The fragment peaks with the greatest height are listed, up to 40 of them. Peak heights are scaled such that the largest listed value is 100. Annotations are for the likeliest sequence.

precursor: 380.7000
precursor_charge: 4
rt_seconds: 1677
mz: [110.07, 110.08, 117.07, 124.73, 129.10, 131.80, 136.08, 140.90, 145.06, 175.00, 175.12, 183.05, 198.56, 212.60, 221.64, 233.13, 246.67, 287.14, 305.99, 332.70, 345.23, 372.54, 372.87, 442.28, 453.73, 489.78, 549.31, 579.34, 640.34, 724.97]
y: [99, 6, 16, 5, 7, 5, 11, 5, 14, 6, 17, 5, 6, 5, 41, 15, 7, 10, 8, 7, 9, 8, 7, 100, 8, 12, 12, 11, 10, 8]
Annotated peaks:
- 175.12: y1 +R
- 345.23: y3 +AV
- 442.28: y4 +P
- 221.64: y4(2+)
- 579.34: y5 +H
- 489.78: y9(2+)
- 372.54: y10(3+) +H
- 145.06: b2 +GS
- 549.31: y10-H2O(2+)
- 117.07: a2
- 287.14: internal-TGQ
- 110.07: imm. H
- 136.08: imm. Y
Best hit: GSPYHTGQLHPAVR
Confidence: almost certain, 99%
Elemental formula: C67H102N22O19; Error: +1.1 ppm; Cleavages seen: 7 of 13; Source protein: Receptor-type tyrosine-protein phosphatase U (PTPRU, Q92729); Location: 862-875; Precursor neutral mass: 1518.771 Da

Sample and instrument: The sample was taken from Homo sapiens. The digestion used trypsin. Fragment ions were generated by HCD.